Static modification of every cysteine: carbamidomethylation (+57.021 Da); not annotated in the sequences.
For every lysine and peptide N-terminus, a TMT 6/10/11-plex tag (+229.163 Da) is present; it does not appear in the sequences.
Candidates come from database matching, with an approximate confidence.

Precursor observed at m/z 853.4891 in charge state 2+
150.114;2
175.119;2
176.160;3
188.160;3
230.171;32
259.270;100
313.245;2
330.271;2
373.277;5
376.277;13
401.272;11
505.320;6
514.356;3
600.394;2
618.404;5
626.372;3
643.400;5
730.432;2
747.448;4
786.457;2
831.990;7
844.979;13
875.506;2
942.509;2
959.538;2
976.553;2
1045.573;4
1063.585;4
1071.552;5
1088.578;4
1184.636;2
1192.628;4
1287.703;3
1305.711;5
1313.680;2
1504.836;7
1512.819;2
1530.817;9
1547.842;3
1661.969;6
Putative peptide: AVRQM[Oxidation]QEELK
Assignment confidence: 75%
Also possible: AVRQM[Oxidation]QELEK - 10%
The peaks leave doubt about the order of one residue pair.
Measured neutral mass: 1704.964 Da
Ion assignments (top candidate): whole tag = 230.171, y1 = 376.277, prec-NH3 2+ = 844.979, y3 = 618.404, b7-NH3 = 1071.552, b7 = 1088.578, y4 = 747.448, y5 = 875.506, b6-NH3 = 942.509, b9-NH3 = 1313.680, y3-H2O = 600.394, b6 = 959.538

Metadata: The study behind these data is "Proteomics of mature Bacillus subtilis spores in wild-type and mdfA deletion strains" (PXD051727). Species sampled: Bacillus subtilis PY79. Recorded for this sample: strain: PY79; material: mature spores; extract: high pH reversed-phase peptide fraction; fraction: 1. The digesting enzyme was trypsin. The instrument in this experiment was Orbitrap Fusion.